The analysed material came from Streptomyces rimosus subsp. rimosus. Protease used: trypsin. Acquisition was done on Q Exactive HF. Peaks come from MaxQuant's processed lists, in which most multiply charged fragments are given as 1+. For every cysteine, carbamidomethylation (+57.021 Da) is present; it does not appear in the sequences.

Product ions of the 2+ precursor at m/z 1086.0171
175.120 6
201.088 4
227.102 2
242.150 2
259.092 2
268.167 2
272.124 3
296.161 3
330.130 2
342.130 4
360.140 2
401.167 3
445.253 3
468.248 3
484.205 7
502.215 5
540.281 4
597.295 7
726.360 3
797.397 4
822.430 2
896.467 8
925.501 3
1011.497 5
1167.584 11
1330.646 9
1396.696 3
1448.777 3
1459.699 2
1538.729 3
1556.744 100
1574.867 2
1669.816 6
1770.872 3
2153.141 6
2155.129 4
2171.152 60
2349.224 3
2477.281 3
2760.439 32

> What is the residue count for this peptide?
The peptide has 19 residues.

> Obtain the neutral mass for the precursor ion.
A neutral mass of 2170.020 Da follows from (m/z − 1.00728) × 2.

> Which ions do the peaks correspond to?
y1 = 175.120; y4 = 540.281; y5 = 726.360; y6 = 797.397; y7 = 896.467; y8 = 1011.497; y10 = 1167.584; y11 = 1330.646; y12 = 1459.699; y13 = 1556.744; y14 = 1669.816; y15 = 1770.872; b3 = 272.124; b4 = 401.167; b5 = 502.215; y13-H2O = 1538.729; b5-H2O = 484.205; b6-H2O = 597.295; int. AE = 201.088; int. PE = 227.102; int. EE = 259.092; int. AEE = 330.130; int. EET-H2O = 342.130; int. EET = 360.140

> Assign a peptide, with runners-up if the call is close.
AAEETLPEYGVDVAWYTTR
Probability correct: 99%
Next best: none found